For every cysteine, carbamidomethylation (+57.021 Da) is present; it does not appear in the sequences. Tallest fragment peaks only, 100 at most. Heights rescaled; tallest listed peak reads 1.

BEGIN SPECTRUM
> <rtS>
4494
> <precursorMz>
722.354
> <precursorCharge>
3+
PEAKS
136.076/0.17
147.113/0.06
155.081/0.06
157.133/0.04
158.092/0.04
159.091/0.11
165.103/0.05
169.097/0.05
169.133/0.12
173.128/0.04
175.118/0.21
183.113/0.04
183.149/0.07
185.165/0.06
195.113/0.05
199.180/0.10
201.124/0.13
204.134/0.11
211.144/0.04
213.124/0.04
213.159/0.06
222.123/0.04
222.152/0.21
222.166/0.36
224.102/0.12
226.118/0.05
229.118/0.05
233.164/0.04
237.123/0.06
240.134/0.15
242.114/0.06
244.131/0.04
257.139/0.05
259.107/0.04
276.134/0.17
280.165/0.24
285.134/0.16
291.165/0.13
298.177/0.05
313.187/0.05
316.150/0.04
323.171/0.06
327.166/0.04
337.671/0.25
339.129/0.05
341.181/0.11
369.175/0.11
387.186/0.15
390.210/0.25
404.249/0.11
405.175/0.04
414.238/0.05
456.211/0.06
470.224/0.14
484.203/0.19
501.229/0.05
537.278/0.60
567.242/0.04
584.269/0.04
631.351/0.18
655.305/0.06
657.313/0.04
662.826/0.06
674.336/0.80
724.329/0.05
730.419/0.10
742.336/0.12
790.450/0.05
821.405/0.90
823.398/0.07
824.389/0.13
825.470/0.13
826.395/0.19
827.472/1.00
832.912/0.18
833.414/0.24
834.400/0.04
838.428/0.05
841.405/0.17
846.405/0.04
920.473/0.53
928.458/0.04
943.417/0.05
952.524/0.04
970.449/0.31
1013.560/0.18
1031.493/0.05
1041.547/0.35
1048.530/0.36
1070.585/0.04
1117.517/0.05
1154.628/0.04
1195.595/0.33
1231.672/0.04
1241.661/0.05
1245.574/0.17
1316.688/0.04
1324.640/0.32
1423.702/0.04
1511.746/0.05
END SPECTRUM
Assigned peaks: 821.405 y6; 674.336 y5; 537.278 y4; 920.473 y7; 1048.530 y8; 1195.595 y9; 1324.640 y10; 970.449 b9; 337.671 y5 2+; 390.210 y3; 833.414 y14 2+ M+1; 175.118 y1; 484.203 b4-NH3; 832.912 y14 2+; 1245.574 b11; 841.405 b8; 276.134 int. FQ; 285.134 int. FH; 240.134 b2-H2O; 387.186 b3; 470.224 int. PGSVE; 201.124 int. VE-CO; 742.336 b7; 369.175 b3-H2O; 341.181 int. PGSV; 823.398 b8-H2O; 662.826 y10 2+; 155.081 int. PG; 242.114 b4-H2O 2+; 655.305 b6; 226.118 int. GSV-H2O; 229.118 int. VE; 257.139 int. FH-CO; 1117.517 b10; 501.229 b4; 724.329 b7-H2O; 158.092 y1-NH3; 657.313 y5-NH3; 316.150 int. SVE; 405.175 int. EFQ; 1423.702 y11; 244.131 int. GSV
Best candidate: KEENPGSVEFQVFHFTNR (confidence 0.99)
Modifications: none; Chemical formula: C97H141N27O30; Monoisotopic mass: 2164.0338 Da; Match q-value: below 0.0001; Protein match: Small ribosomal subunit protein uS15c (rps15, A0A1S5RW54); Location: 15-32; Taxon: Cajanus cajan; Measured neutral mass: 2164.040 Da; Residues whose order the peaks leave open: K1-E3, P5-G6, T16-N17
Likely co-fragmented peptide: RQQWLLSELSGK, 2+, precursor 722.90. Ions: 147.113 y1; 204.134 y2; 291.165 y3; 404.249 y4; 825.470 b6; 1041.547 b8; 1154.628 b9; 1241.661 b10

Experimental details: Material from Cajanus cajan was analysed. Sample conditions: material: leaf. The proteins were cleaved with trypsin. Measurements were performed with Q Exactive HF as the instrument.